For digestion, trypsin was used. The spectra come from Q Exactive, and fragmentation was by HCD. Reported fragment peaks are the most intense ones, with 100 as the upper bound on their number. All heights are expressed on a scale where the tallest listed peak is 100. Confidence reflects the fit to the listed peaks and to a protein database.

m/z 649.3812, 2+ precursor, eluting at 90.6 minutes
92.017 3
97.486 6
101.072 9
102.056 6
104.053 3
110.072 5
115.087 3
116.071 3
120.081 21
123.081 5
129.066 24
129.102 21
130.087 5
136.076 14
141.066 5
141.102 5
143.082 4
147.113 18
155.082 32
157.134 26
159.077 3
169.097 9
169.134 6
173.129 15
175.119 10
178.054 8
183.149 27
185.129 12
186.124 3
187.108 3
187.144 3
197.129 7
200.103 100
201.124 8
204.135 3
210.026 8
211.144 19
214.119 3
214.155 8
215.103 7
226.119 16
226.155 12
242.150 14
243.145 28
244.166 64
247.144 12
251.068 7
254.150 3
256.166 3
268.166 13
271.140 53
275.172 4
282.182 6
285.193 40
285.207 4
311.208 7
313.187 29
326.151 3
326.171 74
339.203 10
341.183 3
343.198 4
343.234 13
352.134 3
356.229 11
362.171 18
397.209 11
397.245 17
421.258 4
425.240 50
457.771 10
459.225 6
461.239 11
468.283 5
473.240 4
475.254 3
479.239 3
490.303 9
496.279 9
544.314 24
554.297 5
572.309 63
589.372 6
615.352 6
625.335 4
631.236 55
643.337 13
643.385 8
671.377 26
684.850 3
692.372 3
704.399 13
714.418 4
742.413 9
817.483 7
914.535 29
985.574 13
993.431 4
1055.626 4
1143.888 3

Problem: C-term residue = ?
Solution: The residue is lysine (K).

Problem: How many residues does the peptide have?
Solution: Residue count: 13.

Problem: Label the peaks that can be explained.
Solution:
y1 147.113
y2 244.166
y3 343.234
y4 490.303
y5 589.372
y6 704.399
y7 817.483
y8 914.535
y8^2 457.771
y9 985.574
b2 129.066
b3 200.103
b4 313.187
y1-H2O 129.102
y1-NH3 130.087
y2-H2O 226.155
a2 101.072
a4 285.193
internal GAI 242.150
internal AIA 256.166
internal IAP 282.182
internal PID 326.171
internal DVF 362.171
internal APID 397.209
internal PIDV 425.240
internal DVFV 461.239
internal IDVF 475.254
internal PIDVF 572.309
internal PIDVFV 671.377
F immonium 120.081

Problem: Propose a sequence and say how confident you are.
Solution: AGAIAPIDVFVPK
How sure: 0.99

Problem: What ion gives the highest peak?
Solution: m/z 200.103, ion b3, the first 3 residues (AGA), charge 1+.

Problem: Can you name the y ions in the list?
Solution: y1, y2, y3, y4, y5, y6, y7, y8 and y9.

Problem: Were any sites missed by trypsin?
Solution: Zero missed sites.

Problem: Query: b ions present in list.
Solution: b2, b3 and b4.